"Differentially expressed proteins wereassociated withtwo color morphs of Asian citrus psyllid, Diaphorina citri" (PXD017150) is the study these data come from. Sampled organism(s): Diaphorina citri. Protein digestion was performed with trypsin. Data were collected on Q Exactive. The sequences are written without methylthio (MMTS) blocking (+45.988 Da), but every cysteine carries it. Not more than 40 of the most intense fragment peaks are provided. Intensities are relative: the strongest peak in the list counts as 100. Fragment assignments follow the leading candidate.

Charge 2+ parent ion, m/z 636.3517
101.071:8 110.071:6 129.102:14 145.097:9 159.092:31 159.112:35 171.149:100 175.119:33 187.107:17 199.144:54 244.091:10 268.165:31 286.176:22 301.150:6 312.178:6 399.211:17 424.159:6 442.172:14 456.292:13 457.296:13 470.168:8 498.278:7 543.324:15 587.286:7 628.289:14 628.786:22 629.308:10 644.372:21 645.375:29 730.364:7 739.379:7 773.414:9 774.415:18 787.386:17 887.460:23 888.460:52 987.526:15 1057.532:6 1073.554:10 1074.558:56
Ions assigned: y1 at 175.119, y4 at 456.292, y5 at 543.324, y6 at 644.372, y7 at 773.414, y8 at 887.460, y10 at 1073.554, b2 at 199.144, b3 at 286.176, b3-18 at 268.165, a2 at 171.149, int(VS-28) at 159.112, int(VS) at 187.107, int(NE) at 244.091, int(SVN) at 301.150
Proposed sequence: VVSVNETSPIAR, probability 99%
Modified residues: none | Bond coverage: 8 of 11 | Protein: Cytochrome b-c1 complex subunit 2, mitochondrial (LOC103510564, A0A3Q0J125) | Position in protein: 43-54 | Measured neutral mass: 1270.689 Da